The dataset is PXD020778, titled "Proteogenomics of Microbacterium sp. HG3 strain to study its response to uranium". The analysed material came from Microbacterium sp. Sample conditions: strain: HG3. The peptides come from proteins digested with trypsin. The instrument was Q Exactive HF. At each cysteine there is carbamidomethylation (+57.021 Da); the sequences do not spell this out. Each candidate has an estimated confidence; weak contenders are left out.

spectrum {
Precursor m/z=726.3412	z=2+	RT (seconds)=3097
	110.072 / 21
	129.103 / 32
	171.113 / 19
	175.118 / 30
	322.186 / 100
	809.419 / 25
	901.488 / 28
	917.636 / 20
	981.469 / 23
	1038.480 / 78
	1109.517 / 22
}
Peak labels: 171.113 = b2, 175.118 = y1, 322.186 = y2, 809.419 = y7, 981.469 = y9, 1038.480 = y10, 1109.517 = y11
Shortlist:
1. LGGDAGGDTTGLDFR - 99%
Molecular formula: C60H94N18O24
Mass error: -0.7 ppm
Intensity explained: 75%
Precursor neutral mass: 1450.668 Da
Order not shown by the fragments: L1-G2, G3-D4, G7-D8, T9-D13